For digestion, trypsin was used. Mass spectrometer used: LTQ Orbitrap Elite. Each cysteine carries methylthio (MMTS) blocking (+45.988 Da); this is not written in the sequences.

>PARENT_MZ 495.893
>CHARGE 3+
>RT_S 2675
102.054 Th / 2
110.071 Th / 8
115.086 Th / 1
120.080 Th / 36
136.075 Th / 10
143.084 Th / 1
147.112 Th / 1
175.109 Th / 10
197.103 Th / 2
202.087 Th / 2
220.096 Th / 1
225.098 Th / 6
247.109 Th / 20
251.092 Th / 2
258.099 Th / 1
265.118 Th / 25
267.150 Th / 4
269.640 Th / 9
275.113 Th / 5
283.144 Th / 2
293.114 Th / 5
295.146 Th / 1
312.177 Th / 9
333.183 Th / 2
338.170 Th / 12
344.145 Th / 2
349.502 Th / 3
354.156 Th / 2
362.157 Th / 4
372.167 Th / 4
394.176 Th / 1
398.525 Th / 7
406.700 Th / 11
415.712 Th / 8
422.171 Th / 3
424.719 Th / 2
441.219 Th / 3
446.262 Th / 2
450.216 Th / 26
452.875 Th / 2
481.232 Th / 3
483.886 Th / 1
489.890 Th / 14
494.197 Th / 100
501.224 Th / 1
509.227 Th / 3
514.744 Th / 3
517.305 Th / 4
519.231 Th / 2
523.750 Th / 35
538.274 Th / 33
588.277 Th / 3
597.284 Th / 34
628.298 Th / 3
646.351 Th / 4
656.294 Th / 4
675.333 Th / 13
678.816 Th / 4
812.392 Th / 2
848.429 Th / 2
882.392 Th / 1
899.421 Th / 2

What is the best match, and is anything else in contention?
{"EYFFSHHPEHR": "99%"}

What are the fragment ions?
120.080  immonium F
523.750  y8++
597.284  y9++
538.274  y4
450.216  y7++
265.118  a2
489.890  p-H2O+++
675.333  y5
338.170  y5++
406.700  y6++
136.075  immonium Y
312.177  y2
269.640  y4++
110.071  immonium H
398.525  y9+++
225.098  SH internal
293.114  b2
267.150  FF-CO internal
362.157  SHH internal
372.167  FSH internal
678.816  y10++
514.744  y8-H2O++
509.227  FSHH internal
441.219  y3
349.502  y8+++
422.171  b3-H2O
588.277  y9-H2O++
899.421  y7
102.054  a1
344.145  SHH-H2O internal
354.156  FSH-H2O internal
812.392  y6
197.103  SH-CO internal
295.146  FF internal
501.224  HHPE internal
882.392  y7-NH3